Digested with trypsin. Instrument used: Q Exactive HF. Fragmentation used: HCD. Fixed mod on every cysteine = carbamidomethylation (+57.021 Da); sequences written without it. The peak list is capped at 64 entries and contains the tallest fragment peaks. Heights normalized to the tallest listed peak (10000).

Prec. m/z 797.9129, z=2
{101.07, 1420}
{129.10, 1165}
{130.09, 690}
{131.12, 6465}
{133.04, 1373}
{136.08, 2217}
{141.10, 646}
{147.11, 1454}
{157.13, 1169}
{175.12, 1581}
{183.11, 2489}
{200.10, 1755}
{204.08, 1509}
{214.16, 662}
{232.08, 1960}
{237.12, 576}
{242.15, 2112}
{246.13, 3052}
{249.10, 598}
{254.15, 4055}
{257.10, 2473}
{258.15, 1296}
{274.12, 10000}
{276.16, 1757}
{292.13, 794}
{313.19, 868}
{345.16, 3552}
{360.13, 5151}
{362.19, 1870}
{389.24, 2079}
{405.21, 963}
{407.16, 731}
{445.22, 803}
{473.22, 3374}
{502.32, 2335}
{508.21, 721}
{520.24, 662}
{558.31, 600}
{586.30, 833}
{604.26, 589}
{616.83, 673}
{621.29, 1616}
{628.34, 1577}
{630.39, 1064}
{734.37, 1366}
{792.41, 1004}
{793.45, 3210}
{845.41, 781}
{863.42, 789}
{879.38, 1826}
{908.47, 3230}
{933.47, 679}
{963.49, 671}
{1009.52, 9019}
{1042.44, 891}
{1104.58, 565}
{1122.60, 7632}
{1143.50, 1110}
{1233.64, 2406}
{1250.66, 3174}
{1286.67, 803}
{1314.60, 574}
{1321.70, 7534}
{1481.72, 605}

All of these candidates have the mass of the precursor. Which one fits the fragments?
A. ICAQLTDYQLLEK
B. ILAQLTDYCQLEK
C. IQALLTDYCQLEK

Answer: A
How many b and y ions match? 15 for A, 4 for B and 6 for C.

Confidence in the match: 99%
Matched peaks: Q immonium 101.07, y1-H2O 129.10, y1-NH3 130.09, C(cam) immonium 133.04, Y immonium 136.08, y1 147.11, AQ internal 200.10, CA-CO internal 204.08, QL-CO internal 214.16, CA internal 232.08, QL internal 242.15, a2 246.13, y2-H2O 258.15, b2 274.12, y2 276.16, YQ internal 292.13, AQL internal 313.19, b3 345.16, CAQ internal 360.13, y3 389.24, YQL internal 405.21, DYQ internal 407.16, a4 445.22, b4 473.22, y4 502.32, TDYQ internal 508.21, DYQL internal 520.24, a5 558.31, b5 586.30, y10-H2O^2 616.83, y6 793.45, y7 908.47, y8 1009.52, y9 1122.60, y10-NH3 1233.64, y10 1250.66, y11 1321.70, y12 1481.72